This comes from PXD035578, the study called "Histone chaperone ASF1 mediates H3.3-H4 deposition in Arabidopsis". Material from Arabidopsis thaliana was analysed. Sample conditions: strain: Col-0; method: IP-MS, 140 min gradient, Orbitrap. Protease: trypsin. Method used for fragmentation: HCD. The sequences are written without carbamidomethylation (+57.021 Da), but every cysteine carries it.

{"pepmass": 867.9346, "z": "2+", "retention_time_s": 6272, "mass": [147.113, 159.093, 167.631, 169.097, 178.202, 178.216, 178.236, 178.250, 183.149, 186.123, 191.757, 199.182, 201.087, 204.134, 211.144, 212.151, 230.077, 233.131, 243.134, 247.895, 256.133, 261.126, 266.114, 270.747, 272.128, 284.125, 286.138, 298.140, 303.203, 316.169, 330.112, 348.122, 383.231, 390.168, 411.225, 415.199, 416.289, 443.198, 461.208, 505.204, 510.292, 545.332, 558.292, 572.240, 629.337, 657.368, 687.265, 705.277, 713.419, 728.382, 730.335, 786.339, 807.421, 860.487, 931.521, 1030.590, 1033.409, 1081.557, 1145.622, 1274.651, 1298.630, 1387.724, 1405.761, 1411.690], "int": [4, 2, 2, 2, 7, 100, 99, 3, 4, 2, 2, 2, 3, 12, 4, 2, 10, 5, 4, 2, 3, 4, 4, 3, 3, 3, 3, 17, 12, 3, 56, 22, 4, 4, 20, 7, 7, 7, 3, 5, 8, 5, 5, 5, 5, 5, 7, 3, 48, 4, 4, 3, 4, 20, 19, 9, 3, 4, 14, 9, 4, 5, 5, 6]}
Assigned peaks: y1 +K = 147.113, y2 +G = 204.134, y3 +V = 303.203, y4 +I = 416.289, y5 +E = 545.332, y7 +PA = 713.419, y8 +F = 860.487, y9 +A = 931.521, y10 +V = 1030.590, y11 +D = 1145.622, y12 +E = 1274.651, b2 +EA = 201.087, b3 +M[Oxidation] = 348.122, b4 +L = 461.208, b6 +ED = 705.277, y2-H2O = 186.123, b3-CH4SO = 284.125, b3-H2O = 330.112, b4-H2O = 443.198, b5-H2O = 572.240, b6-H2O = 687.265, b7-H2O = 786.339, int PA = 169.097, int M[Oxidation]L-CO = 233.131, int LE = 243.134, int M[Oxidation]L = 261.126, int DVA = 286.138, int PAE = 298.140, int M[Oxidation]LE = 390.168, int PAEI = 411.225, int PAEIV = 510.292
Leading candidate: EAM[Oxidation]LEDVAFPAEIVGK, secure
Mass error: +0.0 ppm
Explained intensity: 51%
Bond coverage: 13 of 15
Specificity: one end was not made by the enzyme
Residues whose order the peaks leave open: E1-A2, P10-A11